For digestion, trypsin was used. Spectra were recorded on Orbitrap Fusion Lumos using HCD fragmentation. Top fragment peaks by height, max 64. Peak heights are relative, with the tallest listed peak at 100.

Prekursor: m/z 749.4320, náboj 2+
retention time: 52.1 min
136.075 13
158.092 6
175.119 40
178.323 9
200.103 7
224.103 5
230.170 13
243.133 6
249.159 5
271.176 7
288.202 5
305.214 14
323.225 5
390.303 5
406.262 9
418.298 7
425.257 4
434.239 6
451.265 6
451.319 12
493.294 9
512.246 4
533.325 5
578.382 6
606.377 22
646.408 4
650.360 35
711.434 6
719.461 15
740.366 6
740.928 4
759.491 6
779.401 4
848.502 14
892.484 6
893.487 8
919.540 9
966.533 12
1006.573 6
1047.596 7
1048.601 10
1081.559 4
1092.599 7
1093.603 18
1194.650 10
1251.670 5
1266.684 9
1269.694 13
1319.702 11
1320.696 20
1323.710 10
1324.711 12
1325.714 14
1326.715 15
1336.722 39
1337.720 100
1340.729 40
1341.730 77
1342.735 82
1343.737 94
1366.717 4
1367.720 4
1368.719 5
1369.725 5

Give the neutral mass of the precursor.
It is 1496.849 Da, since (m/z − 1.00728) × 2 gives that value.

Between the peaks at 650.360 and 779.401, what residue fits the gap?
Taking the difference yields 129.041, in agreement with glutamate (E), residue mass 129.043.

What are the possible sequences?
[TMTpro]-TSIIEAQYLR, 99%

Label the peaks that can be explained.
175.12 = y1, 288.20 = y2, 451.27 = y3, 650.36 = y5, 779.40 = y6, 892.48 = y7, 1092.60 = y9, 406.26 = b1, 493.29 = b2, 606.38 = b3, 719.46 = b4, 848.50 = b5, 919.54 = b6, 1047.60 = b7, 158.09 = y1-NH3, 271.18 = y2-NH3, 434.24 = y3-NH3, 578.38 = a3, 136.08 = Imm-Y, 305.21 = tag ion